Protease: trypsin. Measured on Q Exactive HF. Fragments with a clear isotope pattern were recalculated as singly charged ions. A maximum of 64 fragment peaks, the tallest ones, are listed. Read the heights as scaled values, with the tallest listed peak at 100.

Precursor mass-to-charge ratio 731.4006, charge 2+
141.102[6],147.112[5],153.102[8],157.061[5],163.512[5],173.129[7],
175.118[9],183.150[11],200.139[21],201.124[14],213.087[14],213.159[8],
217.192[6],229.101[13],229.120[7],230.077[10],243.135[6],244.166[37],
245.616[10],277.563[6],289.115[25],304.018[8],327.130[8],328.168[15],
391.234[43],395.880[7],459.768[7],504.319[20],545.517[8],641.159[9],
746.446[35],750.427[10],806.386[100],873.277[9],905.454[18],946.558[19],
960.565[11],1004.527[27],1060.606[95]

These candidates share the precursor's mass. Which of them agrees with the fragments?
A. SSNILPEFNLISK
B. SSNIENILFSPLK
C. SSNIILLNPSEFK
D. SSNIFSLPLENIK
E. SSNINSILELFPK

E; SSNINSILELFPK. The b and y ions that match come to 3 for A, 3 for B, 3 for C, 3 for D and 8 for E.

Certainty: near certain
What each peak is: y_1 147.112 | y_2 244.166 | y_3 391.234 | y_4 504.319 | y_6 746.446 | y_8 946.558 | y_9 1060.606 | b_3 289.115 | b_2-H2O 157.061 | int SI-CO 173.129 | int SI 201.124 | int LE 243.135